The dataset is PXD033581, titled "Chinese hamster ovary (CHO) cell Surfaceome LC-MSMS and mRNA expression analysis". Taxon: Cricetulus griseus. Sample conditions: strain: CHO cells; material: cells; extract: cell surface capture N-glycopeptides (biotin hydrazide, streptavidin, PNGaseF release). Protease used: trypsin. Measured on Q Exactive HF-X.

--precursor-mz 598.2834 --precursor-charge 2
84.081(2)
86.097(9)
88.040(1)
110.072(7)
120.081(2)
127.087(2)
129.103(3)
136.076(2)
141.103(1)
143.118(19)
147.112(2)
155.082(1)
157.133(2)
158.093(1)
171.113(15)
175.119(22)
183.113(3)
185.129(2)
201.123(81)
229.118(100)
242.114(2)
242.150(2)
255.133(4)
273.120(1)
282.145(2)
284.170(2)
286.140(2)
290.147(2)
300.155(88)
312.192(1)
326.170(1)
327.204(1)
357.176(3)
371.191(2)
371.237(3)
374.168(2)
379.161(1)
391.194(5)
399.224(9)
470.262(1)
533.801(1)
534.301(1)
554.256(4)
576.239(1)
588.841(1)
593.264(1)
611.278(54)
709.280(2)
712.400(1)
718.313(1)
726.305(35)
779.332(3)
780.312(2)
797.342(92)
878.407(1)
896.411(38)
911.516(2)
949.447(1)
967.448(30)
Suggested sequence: DLAVADGYTN[+0.9840]R
Estimated confidence: 0.99
Modified residues: deamidation on N10
Formula: C50H78N14O20
Calculated mass: 1194.5517 Da
Precursor mass error: +0.5 ppm
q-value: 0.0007
Protein's organism: Cricetulus griseus
Measured neutral mass: 1194.552 Da
Labelled peaks:
- 86.10: immonium L/I
- 88.04: a1
- 136.08: immonium Y
- 143.12: internal AV-CO
- 157.13: internal LA-CO
- 158.09: y1-NH3
- 171.11: internal AV
- 175.12: y1
- 185.13: internal LA
- 201.12: a2
- 229.12: b2
- 242.15: internal AVA
- 273.12: y2-NH3
- 282.15: b3-H2O
- 286.14: internal VAD
- 290.15: y2
- 300.16: b3
- 357.18: internal AVAD
- 374.17: y3-NH3
- 391.19: y3
- 399.22: b4
- 470.26: b5
- 554.26: y4
- 593.26: y5-H2O
- 611.28: y5
- 709.28: y6-NH3
- 726.31: y6
- 779.33: y7-H2O
- 780.31: y7-NH3
- 797.34: y7
- 878.41: y8-H2O
- 896.41: y8
- 967.45: y9